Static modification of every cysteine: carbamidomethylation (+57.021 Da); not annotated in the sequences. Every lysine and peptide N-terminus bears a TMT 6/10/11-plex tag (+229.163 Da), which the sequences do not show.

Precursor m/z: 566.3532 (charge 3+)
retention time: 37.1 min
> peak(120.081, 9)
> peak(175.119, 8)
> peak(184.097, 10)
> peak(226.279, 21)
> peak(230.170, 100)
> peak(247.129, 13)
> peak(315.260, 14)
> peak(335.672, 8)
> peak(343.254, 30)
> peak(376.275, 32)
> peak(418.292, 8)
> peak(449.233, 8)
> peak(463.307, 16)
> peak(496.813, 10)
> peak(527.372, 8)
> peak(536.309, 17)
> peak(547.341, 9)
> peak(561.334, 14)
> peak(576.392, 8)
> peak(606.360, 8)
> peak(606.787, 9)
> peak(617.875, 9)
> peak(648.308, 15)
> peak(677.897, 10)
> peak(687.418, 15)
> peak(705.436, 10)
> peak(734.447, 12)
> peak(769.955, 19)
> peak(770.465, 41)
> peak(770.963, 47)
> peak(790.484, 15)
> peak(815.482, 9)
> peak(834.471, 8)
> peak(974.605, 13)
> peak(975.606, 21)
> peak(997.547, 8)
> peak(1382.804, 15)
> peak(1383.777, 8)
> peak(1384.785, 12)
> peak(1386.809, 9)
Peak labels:
230.17  intact tag
315.26  a1
343.25  b1
376.28  y1
463.31  y2
496.81  b4(2+)
561.33  b5(2+)
576.39  y3
617.88  b6(2+)
677.90  y7(2+)
687.42  y4-18
705.44  y4
834.47  y5
974.61  b4-18
997.55  y6
Proposed sequence: IKYEELSK
Assignment confidence: high
Close rivals: none
Chemical formula: C70[13C]12H136N13[15N]3O21; Precursor error: -0.1 ppm; Taxon: Homo sapiens; Observed mass: 1696.038 Da; Residues whose order the peaks leave open: none

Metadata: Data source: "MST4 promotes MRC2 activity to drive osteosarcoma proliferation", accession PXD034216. The biological source of the sample is Homo sapiens. The study examines how the kinase MST4 drives osteosarcoma cell proliferation. SaOS-2 osteosarcoma cells overexpressing MST4 were compared with empty-vector control cells (three dish replicates each) by TMT-labelled quantitative proteomics, with follow-up PRM validation and siRNA knockdown of candidate proteins. Sample details: strain: SaOS-2; material: osteosarcoma cells; tmt mix: MST4 overexpression and empty vector control, three replicates each. Enzyme: trypsin. The spectra come from Orbitrap Fusion, and fragmentation was by HCD.